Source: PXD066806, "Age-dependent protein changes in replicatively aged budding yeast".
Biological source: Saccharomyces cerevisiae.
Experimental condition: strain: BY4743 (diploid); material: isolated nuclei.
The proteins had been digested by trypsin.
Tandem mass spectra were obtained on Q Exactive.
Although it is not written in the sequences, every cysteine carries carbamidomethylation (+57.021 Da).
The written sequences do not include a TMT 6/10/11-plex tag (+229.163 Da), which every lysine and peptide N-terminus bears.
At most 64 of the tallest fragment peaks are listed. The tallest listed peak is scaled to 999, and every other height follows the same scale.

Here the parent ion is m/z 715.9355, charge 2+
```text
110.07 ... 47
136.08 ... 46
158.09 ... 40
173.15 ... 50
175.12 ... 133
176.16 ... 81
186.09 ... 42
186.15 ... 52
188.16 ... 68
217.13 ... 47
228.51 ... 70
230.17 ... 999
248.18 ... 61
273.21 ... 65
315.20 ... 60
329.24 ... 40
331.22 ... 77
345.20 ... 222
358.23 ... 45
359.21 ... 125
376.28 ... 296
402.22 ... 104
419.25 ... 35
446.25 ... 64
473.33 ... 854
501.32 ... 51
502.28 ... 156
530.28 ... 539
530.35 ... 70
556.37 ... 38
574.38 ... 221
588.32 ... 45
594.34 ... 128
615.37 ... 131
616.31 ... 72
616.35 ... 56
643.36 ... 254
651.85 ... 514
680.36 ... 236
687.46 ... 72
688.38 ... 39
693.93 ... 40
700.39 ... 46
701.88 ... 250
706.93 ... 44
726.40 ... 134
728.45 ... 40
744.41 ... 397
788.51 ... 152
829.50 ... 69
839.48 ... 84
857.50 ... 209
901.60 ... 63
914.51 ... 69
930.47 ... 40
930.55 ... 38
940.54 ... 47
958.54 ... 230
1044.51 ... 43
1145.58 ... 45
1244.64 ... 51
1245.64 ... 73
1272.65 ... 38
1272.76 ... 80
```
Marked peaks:
| m/z | ion |
|---|---|
| 158.09 | int. GQ-28 |
| 186.09 | int. GQ |
| 230.17 | cleaved tag |
| 345.20 | b1 |
| 376.28 | y1 |
| 402.22 | b2 |
| 473.33 | y2 |
| 502.28 | a3 |
| 530.28 | b3 |
| 556.37 | y3-18 |
| 574.38 | y3 |
| 615.37 | a4 |
| 643.36 | b4 |
| 687.46 | y4 |
| 706.93 | parent-18^2 |
| 726.40 | b5-18 |
| 744.41 | b5 |
| 788.51 | y5 |
| 829.50 | a6 |
| 839.48 | b6-18 |
| 857.50 | b6 |
| 901.60 | y6 |
| 930.55 | a7 |
| 940.54 | b7-18 |
| 958.54 | b7 |
Candidates, best first:
  DGQITITPK, 99%
Theoretical neutral mass: 1429.8546 Da | Precursor error: +1.3 ppm | Intensity explained: 63% | Backbone bonds with an ion: 8 of 8 | Organism: Saccharomyces cerevisiae | Measured neutral mass: 1429.856 Da | Order not fixed by the main ion series: none